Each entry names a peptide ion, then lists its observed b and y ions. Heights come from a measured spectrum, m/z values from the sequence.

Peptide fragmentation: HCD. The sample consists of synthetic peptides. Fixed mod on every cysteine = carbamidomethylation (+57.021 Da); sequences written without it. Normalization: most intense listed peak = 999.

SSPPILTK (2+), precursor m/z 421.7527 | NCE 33
147.11 210 y1
175.07 280 b2
248.16 160 y2
286.19 220 y5(2+)
334.72 949 y6(2+)
361.24 250 y3
474.33 100 y4
571.38 999 y5
668.43 979 y6
755.47 10 y7

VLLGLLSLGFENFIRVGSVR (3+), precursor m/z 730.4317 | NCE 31
175.12 130 y1
213.16 559 b2
326.24 60 b3
383.27 220 b4
418.24 30 y4
496.35 110 b5
517.31 20 y5
524.31 150 y9(2+)
588.83 30 y10(2+)
609.43 20 b6
662.36 80 y11(2+)
690.87 759 y12(2+)
747.41 350 y13(2+)
790.93 999 y14(2+)
847.47 969 y15(2+)
904.01 210 y16(2+)
932.53 879 y17(2+)
989.07 839 y18(2+)
1045.61 60 y19(2+)

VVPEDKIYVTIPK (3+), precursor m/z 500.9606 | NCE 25
199.14 150 b2
244.17 130 y2
458.30 20 y4
538.82 20 y9(2+)
557.37 20 y5
603.34 20 y10(2+)
651.87 999 y11(2+)
701.40 10 y12(2+)
720.43 30 y6
833.51 20 y7
1076.64 20 y9

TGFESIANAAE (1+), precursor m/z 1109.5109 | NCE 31
159.08 90 b2
219.10 100 y2
290.13 80 y3
306.14 679 b3
435.19 889 b4
522.22 729 b5
635.30 300 b6
706.34 240 b7
820.38 120 b8
891.42 999 b9